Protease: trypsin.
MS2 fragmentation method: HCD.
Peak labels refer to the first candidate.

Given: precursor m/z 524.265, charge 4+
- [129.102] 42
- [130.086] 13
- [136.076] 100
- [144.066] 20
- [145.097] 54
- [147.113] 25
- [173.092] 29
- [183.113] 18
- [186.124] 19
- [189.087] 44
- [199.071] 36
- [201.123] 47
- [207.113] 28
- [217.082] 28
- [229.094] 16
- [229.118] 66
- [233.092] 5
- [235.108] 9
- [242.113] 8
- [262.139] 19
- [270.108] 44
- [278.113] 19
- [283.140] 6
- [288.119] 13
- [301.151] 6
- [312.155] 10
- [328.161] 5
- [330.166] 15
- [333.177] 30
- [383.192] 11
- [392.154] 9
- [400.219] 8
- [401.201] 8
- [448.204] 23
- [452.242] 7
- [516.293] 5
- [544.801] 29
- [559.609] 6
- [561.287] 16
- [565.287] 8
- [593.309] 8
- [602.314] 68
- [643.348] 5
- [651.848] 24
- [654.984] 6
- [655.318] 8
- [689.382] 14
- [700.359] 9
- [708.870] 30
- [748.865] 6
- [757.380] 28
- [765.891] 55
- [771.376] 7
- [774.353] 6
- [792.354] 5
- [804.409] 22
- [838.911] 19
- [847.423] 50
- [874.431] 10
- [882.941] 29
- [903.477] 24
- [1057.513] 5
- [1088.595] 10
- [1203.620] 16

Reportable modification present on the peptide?
Yes: deamidation on N9.

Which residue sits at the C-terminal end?
Lysine (K).

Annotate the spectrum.
y1-H2O: 129.102
y1-NH3: 130.086
imm Y: 136.076
int(TA-CO): 145.097
y1: 147.113
int(TA): 173.092
int(GK): 186.124
int(DT-CO): 189.087
int(DT-H2O): 199.071
a2: 201.123
int(AY-CO): 207.113
int(DT): 217.082
int(NN): 229.094
b2: 229.118
int(AY): 235.108
y2: 262.139
int(DTA-H2O): 270.108
int(YN): 278.113
int(DTA): 288.119
int(N[+0.9840]GK): 301.151
b3-H2O: 312.155
int(NNV): 328.161
b3: 330.166
y3: 333.177
b4-H2O: 383.192
int(YNN): 392.154
int(VN[+0.9840]GK): 400.219
b4: 401.201
y4: 448.204
y8++: 452.242
y9++: 516.293
y10++: 544.801
y5: 561.287
y15+++: 565.287
y11-H2O++: 593.309
y11++: 602.314
y12++: 651.848
y6: 689.382
y13-NH3++: 700.359
y13++: 708.870
y14-NH3++: 757.380
y14++: 765.891
b7: 792.354
y7: 804.409
y15-NH3++: 838.911
y15++: 847.423
y16-NH3++: 874.431
y16++: 882.941
y8: 903.477
y10: 1088.595
y11: 1203.620

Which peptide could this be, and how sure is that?
  IDTAYNNVN[+0.9840]GKVDKLDADK, 99%

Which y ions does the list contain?
y1, y2, y3, y4, y5, y6, y7, y8, y9, y10, y11, y12, y13, y14, y15 and y16.

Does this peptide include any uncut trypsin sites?
The sequence shows 2: after K11 and K14.

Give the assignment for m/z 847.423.
Assignment for m/z 847.423: y15++, i.e. the last 15 residues (YNNVNGKVDKLDADK), charge 2+.